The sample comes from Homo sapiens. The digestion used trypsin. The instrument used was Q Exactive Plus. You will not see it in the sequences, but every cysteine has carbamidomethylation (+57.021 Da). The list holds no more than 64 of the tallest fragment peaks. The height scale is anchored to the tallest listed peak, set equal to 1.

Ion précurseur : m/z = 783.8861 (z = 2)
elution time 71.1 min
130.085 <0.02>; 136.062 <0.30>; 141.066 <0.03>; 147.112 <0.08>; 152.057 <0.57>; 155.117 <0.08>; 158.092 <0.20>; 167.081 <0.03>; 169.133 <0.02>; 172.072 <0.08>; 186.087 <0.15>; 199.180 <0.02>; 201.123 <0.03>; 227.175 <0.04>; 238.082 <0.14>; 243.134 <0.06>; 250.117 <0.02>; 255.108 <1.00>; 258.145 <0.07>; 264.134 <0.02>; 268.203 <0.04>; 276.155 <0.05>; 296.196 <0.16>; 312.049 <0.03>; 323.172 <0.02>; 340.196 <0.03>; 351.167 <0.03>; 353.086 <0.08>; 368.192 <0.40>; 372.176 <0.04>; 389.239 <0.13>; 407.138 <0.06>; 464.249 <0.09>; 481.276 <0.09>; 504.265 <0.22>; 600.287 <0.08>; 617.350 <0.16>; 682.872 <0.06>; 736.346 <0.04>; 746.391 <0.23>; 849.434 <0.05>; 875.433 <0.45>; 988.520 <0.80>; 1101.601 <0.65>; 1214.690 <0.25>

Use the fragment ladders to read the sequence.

Given a precursor m/z of 783.8861 and a charge of 2+, the neutral mass equals 1565.758 Da.

y ladder from the C-terminus, baseline water + proton = 19.018:
y1 147.112: +128.094 = K
y2 276.155: +129.043 = E
y3 389.239: +113.084 = L/I
y4 504.265: +115.026 = D
y5 617.350: +113.085 = L/I
y6 746.391: +129.041 = E
y7 875.433: +129.042 = E
y8 988.520: +113.087 = L/I
y9 1101.601: +113.081 = L/I
y10 1214.690: +113.089 = L/I
How far from the last y ion to MH+? 352.07 = a stretch of undetermined residues

b ladder, starting at 1.007 for a proton, read from the N-terminus:
b2 186.087: +185.080 = a gap (could be A + N, or G + Q, in either order)
b3 353.086: +166.999 = S(+79.97)

Result: [185.080]S(+79.97)LLLEELDLEK, incomplete where a mass is shown. Any L could be I.

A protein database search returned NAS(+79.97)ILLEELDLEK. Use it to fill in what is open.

The gap of 185.080 is NA, calculated 185.080.
Its calculated mass is 1565.759 Da, and the precursor gives 1565.758.

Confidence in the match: 0.99
Marked peaks: 130.09 = y1-NH3, 147.11 = y1, 158.09 = a2, 186.09 = b2, 199.18 = internal IL-CO, 227.18 = internal IL, 243.13 = internal LE, 255.11 = b3-H3PO4, 258.15 = y2-H2O, 276.16 = y2, 353.09 = b3, 368.19 = b4-H3PO4, 372.18 = internal LEE, 389.24 = y3, 481.28 = b5-H3PO4, 504.27 = y4, 617.35 = y5, 746.39 = y6, 875.43 = y7, 988.52 = y8, 1101.60 = y9, 1214.69 = y10